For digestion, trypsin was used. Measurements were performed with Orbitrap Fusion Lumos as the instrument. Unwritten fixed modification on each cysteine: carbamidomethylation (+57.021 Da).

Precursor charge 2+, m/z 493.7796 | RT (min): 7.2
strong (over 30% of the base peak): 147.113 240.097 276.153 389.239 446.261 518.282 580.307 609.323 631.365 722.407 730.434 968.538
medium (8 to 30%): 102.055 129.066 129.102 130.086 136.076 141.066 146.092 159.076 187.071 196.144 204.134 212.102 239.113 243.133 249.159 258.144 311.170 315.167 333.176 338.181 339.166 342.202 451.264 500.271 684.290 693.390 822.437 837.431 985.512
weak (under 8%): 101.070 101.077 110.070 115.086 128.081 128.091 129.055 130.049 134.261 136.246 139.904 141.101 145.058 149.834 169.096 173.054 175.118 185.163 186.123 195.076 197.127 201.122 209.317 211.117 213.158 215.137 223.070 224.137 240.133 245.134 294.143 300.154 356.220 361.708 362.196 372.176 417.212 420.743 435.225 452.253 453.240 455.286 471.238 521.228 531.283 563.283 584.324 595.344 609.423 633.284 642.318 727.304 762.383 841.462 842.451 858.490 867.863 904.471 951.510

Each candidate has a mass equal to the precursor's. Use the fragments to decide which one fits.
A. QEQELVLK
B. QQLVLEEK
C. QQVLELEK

Choice C, QQVLELEK.

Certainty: 0.99
Peak annotations: 631.37 -> y5, 730.43 -> y6, 240.10 -> b2-NH3, 518.28 -> y4, 580.31 -> b5-H2O, 147.11 -> y1, 389.24 -> y3, 276.15 -> y2, 129.10 -> y1-H2O, 339.17 -> b3-NH3, 693.39 -> b6-H2O, 258.14 -> y2-H2O, 243.13 -> internal-LE, 239.11 -> b2-H2O, 822.44 -> b7-H2O, 130.09 -> y1-NH3, 500.27 -> y4-H2O, 102.06 -> imm(E), 338.18 -> b3-H2O, 342.20 -> internal-VLE, 451.26 -> b4-H2O, 215.14 -> internal-LE-CO, 213.16 -> internal-VL, 185.16 -> internal-VL-CO, 841.46 -> y7-NH3, 101.07 -> a1, 420.74 -> y7-H2O++, 452.25 -> b4-NH3, 356.22 -> internal-LEL, 372.18 -> internal-ELE, 455.29 -> internal-VLEL, 858.49 -> y7